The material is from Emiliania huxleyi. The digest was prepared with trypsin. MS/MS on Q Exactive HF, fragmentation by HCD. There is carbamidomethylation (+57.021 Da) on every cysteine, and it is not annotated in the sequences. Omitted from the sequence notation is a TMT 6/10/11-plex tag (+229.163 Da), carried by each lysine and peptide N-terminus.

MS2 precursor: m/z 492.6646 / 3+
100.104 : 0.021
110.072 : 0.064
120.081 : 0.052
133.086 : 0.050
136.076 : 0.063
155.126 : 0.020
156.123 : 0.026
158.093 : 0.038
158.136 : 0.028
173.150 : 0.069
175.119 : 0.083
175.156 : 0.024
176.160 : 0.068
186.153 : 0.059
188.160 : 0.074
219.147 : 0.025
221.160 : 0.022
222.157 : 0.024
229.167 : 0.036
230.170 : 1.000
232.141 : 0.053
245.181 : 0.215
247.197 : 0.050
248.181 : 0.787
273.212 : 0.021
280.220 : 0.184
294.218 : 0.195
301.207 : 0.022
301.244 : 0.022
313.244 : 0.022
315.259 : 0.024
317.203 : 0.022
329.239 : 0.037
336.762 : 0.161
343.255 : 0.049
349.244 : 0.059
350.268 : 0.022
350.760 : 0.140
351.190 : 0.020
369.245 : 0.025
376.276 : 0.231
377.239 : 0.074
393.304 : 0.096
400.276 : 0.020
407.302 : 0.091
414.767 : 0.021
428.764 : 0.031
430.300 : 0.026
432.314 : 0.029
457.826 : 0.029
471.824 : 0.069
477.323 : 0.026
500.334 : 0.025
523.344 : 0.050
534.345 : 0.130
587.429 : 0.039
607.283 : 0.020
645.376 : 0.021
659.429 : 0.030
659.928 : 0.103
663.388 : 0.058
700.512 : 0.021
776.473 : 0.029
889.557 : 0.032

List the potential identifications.
KLLEGTK
Certainty: 99%

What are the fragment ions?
[(230.170, "whole tag"), (294.218, "b1 2+"), (350.760, "b2 2+"), (376.276, "y1"), (407.302, "b3 2+"), (471.824, "b4 2+"), (477.323, "y2"), (500.334, "b5 2+"), (534.345, "y3"), (587.429, "b1"), (645.376, "y4-H2O"), (663.388, "y4"), (700.512, "b2"), (776.473, "y5"), (889.557, "y6")]